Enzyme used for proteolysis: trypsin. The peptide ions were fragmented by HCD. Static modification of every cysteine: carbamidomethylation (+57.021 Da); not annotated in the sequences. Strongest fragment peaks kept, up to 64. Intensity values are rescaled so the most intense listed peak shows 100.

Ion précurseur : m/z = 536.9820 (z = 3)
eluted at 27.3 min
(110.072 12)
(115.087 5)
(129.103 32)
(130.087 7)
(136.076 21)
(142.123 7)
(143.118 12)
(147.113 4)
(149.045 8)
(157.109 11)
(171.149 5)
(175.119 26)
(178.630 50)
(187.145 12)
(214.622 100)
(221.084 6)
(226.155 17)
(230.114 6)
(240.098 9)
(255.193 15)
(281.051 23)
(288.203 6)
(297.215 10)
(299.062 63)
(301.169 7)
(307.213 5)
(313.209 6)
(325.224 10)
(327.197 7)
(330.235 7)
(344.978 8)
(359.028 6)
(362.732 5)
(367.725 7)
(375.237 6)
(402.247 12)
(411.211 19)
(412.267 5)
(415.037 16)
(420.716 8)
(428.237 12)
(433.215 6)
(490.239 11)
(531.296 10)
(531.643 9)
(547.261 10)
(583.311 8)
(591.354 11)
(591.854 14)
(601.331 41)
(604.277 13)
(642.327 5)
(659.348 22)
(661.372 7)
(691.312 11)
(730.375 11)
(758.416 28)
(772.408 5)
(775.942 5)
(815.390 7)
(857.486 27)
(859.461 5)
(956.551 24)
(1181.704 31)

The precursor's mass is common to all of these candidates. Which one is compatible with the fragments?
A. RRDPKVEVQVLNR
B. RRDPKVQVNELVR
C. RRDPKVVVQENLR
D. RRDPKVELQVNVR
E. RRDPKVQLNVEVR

RRDPKVVVQENLR (C). b and y ions matched to peaks: 11 for A, 10 for B, 15 for C, 10 for D and 10 for E.

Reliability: 0.99
Identified fragments: b2++ at 157.109 | y1 at 175.119 | b3++ at 214.622 | y2 at 288.203 | b2 at 313.209 | internal-PKV at 325.224 | b5++ at 327.197 | b6-H2O++ at 367.725 | y3 at 402.247 | b3-NH3 at 411.211 | b3 at 428.237 | y10++ at 591.354 | y10++ M+1 at 591.854 | y5-NH3 at 642.327 | y5 at 659.348 | b11++ at 661.372 | y6 at 758.416 | y7 at 857.486 | y8 at 956.551 | y10 at 1181.704